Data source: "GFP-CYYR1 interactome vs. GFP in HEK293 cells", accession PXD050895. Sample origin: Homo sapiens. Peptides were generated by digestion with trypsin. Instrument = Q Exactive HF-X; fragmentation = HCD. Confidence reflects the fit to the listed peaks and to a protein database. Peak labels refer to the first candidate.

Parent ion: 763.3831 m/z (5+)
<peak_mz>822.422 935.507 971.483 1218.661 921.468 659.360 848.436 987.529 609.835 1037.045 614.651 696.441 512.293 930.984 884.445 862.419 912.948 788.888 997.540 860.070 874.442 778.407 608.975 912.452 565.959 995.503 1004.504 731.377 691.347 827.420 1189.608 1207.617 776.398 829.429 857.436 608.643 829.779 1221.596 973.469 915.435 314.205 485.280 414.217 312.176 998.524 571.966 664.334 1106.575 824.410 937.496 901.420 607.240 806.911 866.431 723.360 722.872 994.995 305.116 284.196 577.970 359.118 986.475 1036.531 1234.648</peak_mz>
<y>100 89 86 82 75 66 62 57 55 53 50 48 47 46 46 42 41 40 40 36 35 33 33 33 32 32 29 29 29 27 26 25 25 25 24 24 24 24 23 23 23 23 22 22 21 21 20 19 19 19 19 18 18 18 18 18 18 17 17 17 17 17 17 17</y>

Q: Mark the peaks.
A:
y2 +HR 312.176
y4 +SI 512.293
y5 +F 659.360
y6 +Y 822.422
y7 +L 935.507
y10 +PSV 1218.661
y10²⁺ 609.835
y12²⁺ +QD 731.377
y13²⁺ +D 788.888
y14²⁺ +F 862.419
y15²⁺ +T 912.948
y15³⁺ 608.975
y16²⁺ +F 986.475
b6 696.441
b8 +WD 997.540
b13²⁺ 778.407
b14²⁺ +G 806.911
b15²⁺ +T 857.436
b15³⁺ 571.966
b16²⁺ +Q 921.468
b16³⁺ 614.651
b17²⁺ +F 994.995
b21³⁺ 827.420
y12-NH3²⁺ 722.872
b15-H2O²⁺ 848.436
b16-H2O²⁺ 912.452
b18-H2O²⁺ 1036.531
int. DQD 359.118
b17²⁺ isotope 995.503

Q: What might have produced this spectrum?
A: RVLIVDWDVHHGQGTQFTFDQDPSVLYFSIHR
Match confidence: 99%
Could also be: none

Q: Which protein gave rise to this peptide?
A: Protein deacetylase HDAC6 (HDAC6, Q9UBN7), residues 246 to 277.

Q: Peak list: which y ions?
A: y2, y4, y5, y6, y7, y10, y12, y13, y14, y15 and y16.

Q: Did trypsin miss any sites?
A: The chain stayed uncut after R1, which makes 1.